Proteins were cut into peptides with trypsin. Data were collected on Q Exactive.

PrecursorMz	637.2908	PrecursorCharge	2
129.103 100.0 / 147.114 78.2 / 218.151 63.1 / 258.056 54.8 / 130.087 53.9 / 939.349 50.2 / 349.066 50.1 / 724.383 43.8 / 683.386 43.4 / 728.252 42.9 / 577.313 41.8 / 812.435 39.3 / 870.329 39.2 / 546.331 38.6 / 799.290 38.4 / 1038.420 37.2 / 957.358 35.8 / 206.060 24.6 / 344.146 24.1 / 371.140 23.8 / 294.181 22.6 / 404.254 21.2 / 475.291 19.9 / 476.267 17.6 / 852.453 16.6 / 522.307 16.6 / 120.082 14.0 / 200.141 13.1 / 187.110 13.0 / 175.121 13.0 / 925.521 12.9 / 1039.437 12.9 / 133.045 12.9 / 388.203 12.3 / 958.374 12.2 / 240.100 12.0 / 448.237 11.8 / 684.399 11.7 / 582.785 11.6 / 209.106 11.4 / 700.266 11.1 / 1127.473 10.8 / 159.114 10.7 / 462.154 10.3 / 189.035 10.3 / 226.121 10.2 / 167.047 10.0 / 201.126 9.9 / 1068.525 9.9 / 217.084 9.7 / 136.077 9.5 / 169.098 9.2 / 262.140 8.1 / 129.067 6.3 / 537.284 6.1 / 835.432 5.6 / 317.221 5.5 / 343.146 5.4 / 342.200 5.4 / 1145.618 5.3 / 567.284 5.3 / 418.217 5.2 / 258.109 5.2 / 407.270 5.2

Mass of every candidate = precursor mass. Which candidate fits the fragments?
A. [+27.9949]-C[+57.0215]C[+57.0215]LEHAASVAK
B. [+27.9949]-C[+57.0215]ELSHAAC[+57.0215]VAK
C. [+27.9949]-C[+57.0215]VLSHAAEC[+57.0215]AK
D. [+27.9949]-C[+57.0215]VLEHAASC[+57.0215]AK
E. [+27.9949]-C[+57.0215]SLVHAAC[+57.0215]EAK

The answer is A. In terms of matched b and y ions, the counts are 18 for A, 6 for B, 4 for C, 4 for D and 4 for E.

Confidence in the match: probable
Fragment matches: 129.103 y1-H2O; 130.087 y1-NH3; 133.045 immonium C(cam); 147.114 y1; 159.114 int(SV-CO); 169.098 int(SV-H2O); 187.110 int(SV); 189.035 b1; 200.141 y2-H2O; 201.126 y2-NH3; 209.106 int(HA); 218.151 y2; 317.221 y3; 342.200 y7 2+; 349.066 b2; 404.254 y4; 462.154 b3; 475.291 y5; 546.331 y6; 683.386 y7; 728.252 b5; 799.290 b6; 812.435 y8; 870.329 b7; 925.521 y9; 939.349 b8-H2O; 957.358 b8; 1038.420 b9-H2O; 1068.525 y10-NH3; 1127.473 b10